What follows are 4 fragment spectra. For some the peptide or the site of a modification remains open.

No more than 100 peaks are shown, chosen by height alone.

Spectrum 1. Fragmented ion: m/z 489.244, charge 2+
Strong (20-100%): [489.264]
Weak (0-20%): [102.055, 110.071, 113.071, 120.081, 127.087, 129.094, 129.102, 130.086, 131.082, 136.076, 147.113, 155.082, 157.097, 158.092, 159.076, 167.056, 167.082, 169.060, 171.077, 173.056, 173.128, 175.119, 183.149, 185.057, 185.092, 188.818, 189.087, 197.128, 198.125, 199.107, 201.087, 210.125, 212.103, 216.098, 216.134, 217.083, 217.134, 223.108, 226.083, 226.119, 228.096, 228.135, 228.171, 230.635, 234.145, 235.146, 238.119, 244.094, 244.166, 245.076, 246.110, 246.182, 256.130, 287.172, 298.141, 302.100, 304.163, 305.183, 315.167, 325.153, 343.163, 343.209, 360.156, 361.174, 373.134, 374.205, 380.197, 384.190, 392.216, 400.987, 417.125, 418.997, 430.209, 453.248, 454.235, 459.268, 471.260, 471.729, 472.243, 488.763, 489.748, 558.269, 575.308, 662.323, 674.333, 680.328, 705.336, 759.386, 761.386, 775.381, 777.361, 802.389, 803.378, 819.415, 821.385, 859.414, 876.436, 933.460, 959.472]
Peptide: TGPFDRER (good)
Modified residues: none
Share of listed intensity explained: 18%
Bonds covered: 5 of 7
Peak assignments: 175.119 -> y_1 +R | 304.163 -> y_2 +E | 819.415 -> y_6 | 876.436 -> y_7 +G | 159.076 -> b_2 +TG | 256.130 -> b_3 +P | 674.333 -> b_6 +FDR | 803.378 -> b_7 +E | 158.092 -> y_1-NH3 | 558.269 -> y_4-NH3 | 705.336 -> y_5-NH3 | 802.389 -> y_6-NH3 | 859.414 -> y_7-NH3 | 430.209 -> y_7-NH3++ | 238.119 -> b_3-H2O | 131.082 -> a_2 | 228.135 -> a_3 | 775.381 -> a_7 | 360.156 -> int(PFD) | 102.055 -> imm(E) | 120.081 -> imm(F)

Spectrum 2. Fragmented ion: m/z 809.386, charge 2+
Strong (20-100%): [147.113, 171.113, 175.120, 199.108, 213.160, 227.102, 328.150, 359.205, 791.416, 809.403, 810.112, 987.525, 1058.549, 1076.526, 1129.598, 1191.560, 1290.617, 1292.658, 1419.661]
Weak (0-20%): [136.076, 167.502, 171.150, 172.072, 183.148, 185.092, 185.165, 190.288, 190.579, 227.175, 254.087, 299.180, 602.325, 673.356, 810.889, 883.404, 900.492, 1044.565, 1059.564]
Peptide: TPEVDDEALEKFD(-18.01)K (speculative) or TPEVDDEALE(-18.01)KFDK (speculative) or TPEVDD(-18.01)EALEKFDK (speculative) or TPEVDDE(-18.01)ALEKFDK (speculative)
Same sequence; the site is what is uncertain.
Peak assignments (first sequence): 147.113 -> y_1 +K | 1076.526 -> y_9 | 1191.560 -> y_10 +D | 1290.617 -> y_11 +V | 1419.661 -> y_12 +E | 199.108 -> b_2 +TP | 328.150 -> b_3 +E | 227.102 -> y_2-NH3 | 171.113 -> a_2

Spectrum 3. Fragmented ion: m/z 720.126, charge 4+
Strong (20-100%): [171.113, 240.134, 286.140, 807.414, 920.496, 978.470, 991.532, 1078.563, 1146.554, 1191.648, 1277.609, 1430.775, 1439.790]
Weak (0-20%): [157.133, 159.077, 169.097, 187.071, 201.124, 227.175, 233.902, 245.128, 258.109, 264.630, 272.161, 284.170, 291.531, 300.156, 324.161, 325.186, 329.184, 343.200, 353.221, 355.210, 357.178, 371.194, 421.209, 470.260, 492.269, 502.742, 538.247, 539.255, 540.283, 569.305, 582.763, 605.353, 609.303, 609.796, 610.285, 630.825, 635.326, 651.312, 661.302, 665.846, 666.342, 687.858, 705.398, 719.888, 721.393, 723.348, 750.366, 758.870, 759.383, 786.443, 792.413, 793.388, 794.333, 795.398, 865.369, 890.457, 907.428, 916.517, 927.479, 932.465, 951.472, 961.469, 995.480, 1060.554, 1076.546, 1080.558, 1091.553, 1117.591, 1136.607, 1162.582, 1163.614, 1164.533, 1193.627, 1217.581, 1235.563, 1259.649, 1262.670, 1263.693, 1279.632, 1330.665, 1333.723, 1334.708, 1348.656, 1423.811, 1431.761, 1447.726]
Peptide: unidentified

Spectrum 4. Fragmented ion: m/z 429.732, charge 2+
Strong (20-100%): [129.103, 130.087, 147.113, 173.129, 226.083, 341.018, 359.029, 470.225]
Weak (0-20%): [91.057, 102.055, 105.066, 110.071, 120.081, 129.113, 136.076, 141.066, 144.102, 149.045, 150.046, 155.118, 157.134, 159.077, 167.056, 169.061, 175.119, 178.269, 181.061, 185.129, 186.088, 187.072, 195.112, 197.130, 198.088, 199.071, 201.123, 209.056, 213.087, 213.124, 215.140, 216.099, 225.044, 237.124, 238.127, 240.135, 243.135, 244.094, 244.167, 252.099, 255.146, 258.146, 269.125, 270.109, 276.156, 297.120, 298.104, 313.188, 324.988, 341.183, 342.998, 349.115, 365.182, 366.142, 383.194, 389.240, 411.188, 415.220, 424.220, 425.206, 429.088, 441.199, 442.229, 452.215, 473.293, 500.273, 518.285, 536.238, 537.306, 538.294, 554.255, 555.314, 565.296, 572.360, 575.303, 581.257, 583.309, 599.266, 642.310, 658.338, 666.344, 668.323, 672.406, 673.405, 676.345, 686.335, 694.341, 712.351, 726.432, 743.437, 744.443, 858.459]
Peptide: TQ(-17.03)KELEK (fair)
Peak assignments: 147.113 -> y_1 +K | 276.156 -> y_2 +E | 389.240 -> y_3 +L | 518.285 -> y_4 +E | 213.087 -> b_2 +TQ(-17.03) | 341.183 -> b_3 +K | 470.225 -> b_4 +E | 583.309 -> b_5 +L | 712.351 -> b_6 +E | 129.103 -> y_1-H2O | 130.087 -> y_1-NH3 | 258.146 -> y_2-H2O | 500.273 -> y_4-H2O | 452.215 -> b_4-H2O | 565.296 -> b_5-H2O | 694.341 -> b_6-H2O | 313.188 -> a_3 | 442.229 -> a_4 | 555.314 -> a_5 | 858.459 -> parent | 102.055 -> imm(E)

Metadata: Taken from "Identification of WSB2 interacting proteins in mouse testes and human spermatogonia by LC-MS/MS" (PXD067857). Species listed for the study: Homo sapiens and Mus musculus. Protease used: trypsin. For these measurements the instrument was Orbitrap Fusion Lumos. Note that fragments of known charge are reported as if singly charged.